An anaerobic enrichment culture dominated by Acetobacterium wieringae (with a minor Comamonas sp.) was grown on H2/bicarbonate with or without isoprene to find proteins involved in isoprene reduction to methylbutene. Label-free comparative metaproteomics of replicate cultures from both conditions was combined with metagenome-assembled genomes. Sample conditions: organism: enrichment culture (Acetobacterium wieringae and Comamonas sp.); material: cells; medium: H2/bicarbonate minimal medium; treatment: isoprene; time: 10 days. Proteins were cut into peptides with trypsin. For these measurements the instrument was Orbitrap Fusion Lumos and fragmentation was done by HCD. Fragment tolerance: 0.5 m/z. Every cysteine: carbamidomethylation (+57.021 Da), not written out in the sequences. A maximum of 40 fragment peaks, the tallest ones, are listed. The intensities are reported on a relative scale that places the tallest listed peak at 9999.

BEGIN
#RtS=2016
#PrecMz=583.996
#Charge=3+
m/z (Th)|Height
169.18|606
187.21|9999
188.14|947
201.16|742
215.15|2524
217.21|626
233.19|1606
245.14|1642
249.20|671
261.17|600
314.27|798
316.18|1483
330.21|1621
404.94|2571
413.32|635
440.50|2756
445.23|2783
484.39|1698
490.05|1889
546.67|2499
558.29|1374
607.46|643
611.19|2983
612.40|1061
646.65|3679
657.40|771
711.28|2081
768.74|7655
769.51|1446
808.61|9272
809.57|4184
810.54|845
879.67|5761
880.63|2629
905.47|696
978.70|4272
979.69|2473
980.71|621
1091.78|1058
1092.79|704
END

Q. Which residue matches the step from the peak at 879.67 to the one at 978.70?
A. With a residue mass of 99.07, valine (V) matches the gap of 99.03.

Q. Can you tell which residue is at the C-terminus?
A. Arginine, symbol R.

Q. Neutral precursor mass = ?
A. 1748.966 Da = 3 × (m/z − 1.00728).

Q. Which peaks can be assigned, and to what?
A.
187.21  a2
215.15  b2
330.21  b3
404.94  y7(2+)
440.50  y8(2+)
484.39  y4
490.05  y9(2+)
546.67  y10(2+)
611.19  y11(2+)
646.65  y12(2+)
711.28  y13(2+)
768.74  y14(2+)
808.61  y7
809.57  y7+i
879.67  y8
880.63  y8+i
978.70  y9
979.69  y9+i
1091.78  y10
1092.79  y10+i

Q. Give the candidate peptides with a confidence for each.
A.
* DVDEAEIVAPVKPVIR (very high)